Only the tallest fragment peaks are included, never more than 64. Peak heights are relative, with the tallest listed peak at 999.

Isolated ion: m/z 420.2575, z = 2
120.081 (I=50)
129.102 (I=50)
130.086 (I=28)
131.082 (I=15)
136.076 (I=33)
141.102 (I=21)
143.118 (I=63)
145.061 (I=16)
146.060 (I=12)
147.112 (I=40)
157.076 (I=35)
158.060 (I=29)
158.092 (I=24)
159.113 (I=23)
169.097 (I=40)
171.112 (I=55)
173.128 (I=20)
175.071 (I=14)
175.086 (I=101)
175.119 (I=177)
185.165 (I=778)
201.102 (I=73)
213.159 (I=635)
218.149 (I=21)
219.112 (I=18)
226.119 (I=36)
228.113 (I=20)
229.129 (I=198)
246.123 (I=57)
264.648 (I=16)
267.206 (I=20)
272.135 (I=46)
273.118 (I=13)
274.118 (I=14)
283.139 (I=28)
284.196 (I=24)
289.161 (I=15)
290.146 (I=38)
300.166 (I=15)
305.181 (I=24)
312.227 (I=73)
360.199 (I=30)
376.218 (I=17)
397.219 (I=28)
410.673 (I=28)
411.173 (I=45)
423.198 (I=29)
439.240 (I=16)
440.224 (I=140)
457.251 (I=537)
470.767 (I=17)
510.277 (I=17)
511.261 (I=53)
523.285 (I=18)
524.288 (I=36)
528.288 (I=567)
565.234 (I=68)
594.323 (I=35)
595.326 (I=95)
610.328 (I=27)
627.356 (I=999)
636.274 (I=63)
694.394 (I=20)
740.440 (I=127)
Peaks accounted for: {"y1": 175.119, "y2": 289.161, "y3": 360.199, "y4": 457.251, "y4(2+)": 229.129, "y5": 528.288, "y5(2+)": 264.648, "y6": 627.356, "y7": 740.440, "b2": 213.159, "b3": 312.227, "y1-NH3": 158.092, "y2-NH3": 272.135, "y4-H2O": 439.240, "y4-NH3": 440.224, "y5-NH3": 511.261, "y6-NH3": 610.328, "a2": 185.165, "int(AP-CO)": 141.102, "int(VA-CO)": 143.118, "int(AP)": 169.097, "int(VA)": 171.112, "int(PAN)": 283.139, "int(LVA)": 284.196}
Proposed sequence: VLVAPANR - high, 99%
Theoretical neutral mass: 838.5025 Da; Mass error: -2.4 ppm; Share of listed intensity explained: 78%; Taxon: Marchantia polymorpha; Observed mass: 838.500 Da

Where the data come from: The sample was taken from Marchantia polymorpha. The enzyme used for digestion was trypsin. The instrument was Orbitrap Exploris 480, and the fragmentation method was HCD.